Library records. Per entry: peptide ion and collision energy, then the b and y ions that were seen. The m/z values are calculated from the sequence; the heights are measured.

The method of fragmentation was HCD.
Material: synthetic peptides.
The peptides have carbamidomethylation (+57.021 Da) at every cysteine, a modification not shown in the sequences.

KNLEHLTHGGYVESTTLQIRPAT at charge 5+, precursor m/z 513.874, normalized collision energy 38
120.066 : 0.170 (y1)
243.145 : 0.040 (b2)
288.155 : 0.200 (y3)
343.203 : 0.040 (y6++)
356.229 : 0.040 (b3)
417.547 : 0.050 (b11+++)
444.257 : 0.410 (y4)
485.272 : 0.060 (b4)
487.264 : 0.060 (b8++)
515.775 : 0.070 (b9++)
544.286 : 0.350 (b10++)
557.341 : 0.810 (y5)
622.331 : 0.080 (b5)
625.817 : 0.840 (b11++)
675.352 : 0.440 (b12++)
685.399 : 1.000 (y6)
735.415 : 0.080 (b6)
739.873 : 0.260 (b13++)
798.483 : 0.170 (y7)
836.462 : 0.080 (b7)

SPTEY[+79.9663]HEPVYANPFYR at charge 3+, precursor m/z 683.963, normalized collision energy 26
175.119 : 0.080 (y1)
185.092 : 0.200 (b2)
286.140 : 0.040 (b3)
291.655 : 0.230 (y4++)
338.182 : 0.020 (y2)
348.677 : 0.090 (y5++)
398.139 : 0.020 (b6++)
462.660 : 0.280 (b7++)
465.727 : 0.080 (y7++)
485.251 : 0.060 (y3)
511.187 : 0.270 (b8++)
560.721 : 0.600 (b9++)
563.788 : 0.390 (y9++)
582.303 : 1.000 (y4)
642.253 : 0.260 (b10++)
658.212 : 0.020 (b5)
677.771 : 0.230 (b11++)
696.346 : 0.680 (y5)
734.793 : 0.130 (b12++)
767.383 : 0.640 (y6)
795.271 : 0.090 (b6)
818.353 : 0.110 (y12++)
882.875 : 0.120 (y13++)
924.313 : 0.410 (b7)
930.447 : 0.860 (y7)
933.398 : 0.510 (y14++)
938.385 : 0.020 (b15++)
981.925 : 0.020 (y15++)
1029.515 : 0.070 (y8)
1120.435 : 0.290 (b9)
1126.568 : 0.250 (y9)
1283.498 : 0.030 (b10)
1468.578 : 0.050 (b12)

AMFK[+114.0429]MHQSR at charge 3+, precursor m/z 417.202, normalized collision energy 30
175.119 : 0.200 (y1)
203.085 : 0.100 (b2)
262.151 : 0.170 (y2)
264.138 : 0.080 (y4++)
329.658 : 0.080 (y5++)
390.210 : 0.390 (y3)
450.727 : 0.480 (y6++)
524.261 : 1.000 (y7++)
527.268 : 0.570 (y4)
589.781 : 0.160 (y8++)
658.309 : 0.980 (y5)
900.447 : 0.140 (y6)

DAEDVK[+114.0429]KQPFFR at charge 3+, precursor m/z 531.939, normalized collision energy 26
175.119 : 0.050 (y1)
187.071 : 0.280 (b2)
283.658 : 0.110 (y4++)
316.114 : 0.090 (b3)
322.187 : 0.030 (y2)
411.735 : 0.070 (y6++)
431.141 : 0.100 (b4)
469.256 : 0.040 (y3)
514.754 : 0.140 (b8++)
530.209 : 0.050 (b5)
532.804 : 0.320 (y7++)
566.309 : 0.770 (y4)
582.338 : 0.150 (y8++)
639.851 : 0.510 (y9++)
694.367 : 0.130 (y5)
704.373 : 1.000 (y10++)
739.891 : 0.080 (y11++)
772.347 : 0.050 (b6)
822.462 : 0.050 (y6)
900.442 : 0.070 (b7)
1028.501 : 0.050 (b8)

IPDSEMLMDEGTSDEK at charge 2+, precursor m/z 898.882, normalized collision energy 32
147.113 : 0.290 (y1)
211.144 : 0.150 (b2)
276.155 : 0.360 (y2)
326.171 : 0.160 (b3)
391.182 : 0.150 (y3)
478.214 : 0.170 (y4)
542.246 : 0.130 (b5)
579.262 : 0.200 (y5)
636.284 : 0.580 (y6)
673.286 : 0.460 (b6)
765.326 : 0.500 (y7)
786.370 : 0.070 (b7)
842.340 : 0.670 (y15++)
880.353 : 0.650 (y8)
917.411 : 0.060 (b8)
1011.394 : 1.000 (y9)
1032.438 : 0.090 (b9)
1124.478 : 0.780 (y10)
1161.480 : 0.040 (b10)
1255.518 : 0.600 (y11)
1384.561 : 0.170 (y12)
1471.593 : 0.320 (y13)
1586.620 : 0.320 (y14)
1683.672 : 0.120 (y15)

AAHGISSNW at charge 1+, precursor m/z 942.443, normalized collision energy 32
280.140 : 0.500 (b3)
319.140 : 0.070 (y2)
337.162 : 1.000 (b4)
450.246 : 0.530 (b5)
537.278 : 0.230 (b6)
606.288 : 0.080 (y5)
624.310 : 0.060 (b7)
663.310 : 0.040 (y6)
738.353 : 0.150 (b8)
800.369 : 0.320 (y7)

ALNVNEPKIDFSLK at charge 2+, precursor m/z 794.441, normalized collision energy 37
147.113 : 0.420 (y1)
185.128 : 0.760 (b2)
260.197 : 0.230 (y2)
299.171 : 1.000 (b3)
347.229 : 0.200 (y3)
398.240 : 0.100 (b4)
425.755 : 0.020 (y7++)
474.282 : 0.110 (y8++)
494.297 : 0.420 (y4)
512.283 : 0.030 (b5)
595.824 : 0.040 (y10++)
609.324 : 0.330 (y5)
641.325 : 0.090 (b6)
645.359 : 0.040 (y11++)
702.380 : 0.060 (y12++)
722.408 : 0.250 (y6)
850.503 : 0.080 (y7)
866.473 : 0.010 (b8)
947.556 : 0.740 (y8)
979.557 : 0.020 (b9)
1076.599 : 0.070 (y9)
1094.584 : 0.030 (b10)
1190.642 : 0.210 (y10)
1241.652 : 0.010 (b11)
1289.710 : 0.060 (y11)
1403.753 : 0.040 (y12)

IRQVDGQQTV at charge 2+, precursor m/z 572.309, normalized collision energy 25
118.086 : 0.060 (y1)
219.134 : 0.640 (y2)
270.192 : 0.090 (b2)
347.193 : 0.120 (y3)
398.251 : 0.070 (b3)
399.217 : 0.110 (b7++)
463.246 : 0.480 (b8++)
475.251 : 0.020 (y4)
497.319 : 0.610 (b4)
513.770 : 1.000 (b9++)
532.273 : 0.020 (y5)
612.346 : 0.120 (b5)
647.299 : 0.160 (y6)
669.368 : 0.130 (b6)
746.368 : 0.020 (y7)
797.426 : 0.430 (b7)
874.427 : 0.030 (y8)
925.485 : 0.570 (b8)
1026.533 : 0.050 (b9)
1030.528 : 0.020 (y9)